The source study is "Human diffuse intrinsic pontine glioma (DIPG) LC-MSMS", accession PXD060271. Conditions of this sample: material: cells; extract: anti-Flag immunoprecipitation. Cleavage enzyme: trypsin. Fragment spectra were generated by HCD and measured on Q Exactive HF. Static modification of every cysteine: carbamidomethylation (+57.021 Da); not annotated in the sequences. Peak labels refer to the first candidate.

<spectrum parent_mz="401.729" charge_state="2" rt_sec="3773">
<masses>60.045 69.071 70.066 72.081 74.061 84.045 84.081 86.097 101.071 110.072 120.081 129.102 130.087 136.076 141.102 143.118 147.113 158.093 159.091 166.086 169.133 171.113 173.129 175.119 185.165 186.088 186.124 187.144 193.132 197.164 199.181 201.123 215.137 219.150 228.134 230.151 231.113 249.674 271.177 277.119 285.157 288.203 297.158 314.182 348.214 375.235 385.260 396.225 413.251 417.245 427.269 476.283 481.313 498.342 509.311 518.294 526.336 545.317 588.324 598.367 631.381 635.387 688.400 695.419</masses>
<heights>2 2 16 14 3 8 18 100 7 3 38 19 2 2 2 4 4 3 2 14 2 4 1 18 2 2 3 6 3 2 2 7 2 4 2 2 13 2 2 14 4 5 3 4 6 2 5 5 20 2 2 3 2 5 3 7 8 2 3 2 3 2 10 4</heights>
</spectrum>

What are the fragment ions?
  86.097 imm L/I
  120.081 imm F
  413.251 b4
  84.081 imm K-NH3
  277.119 y2
  166.086 y1
  72.081 imm V
  84.045 imm Q-NH3
  526.336 b5
  101.071 imm Q
  396.225 b4-NH3
  498.342 a5
  314.182 b3
  285.157 int(GQV)
  509.311 b5-NH3
  158.093 int(GQ-CO)
  186.124 b2
  297.158 b3-NH3
  186.088 int(GQ)
  228.134 int(QV)

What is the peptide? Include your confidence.
#1 KGQVIQ[Ammonia-loss]F	0.90

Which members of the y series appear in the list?
y1 and y2.

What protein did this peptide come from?
Large ribosomal subunit protein eL42 (RPL36A, P83881), residues 100 to 106; it is shared, with other genes numbering 1.

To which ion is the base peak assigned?
Assignment for m/z 86.097: imm L/I, i.e. the immonium ion of leucine or isoleucine.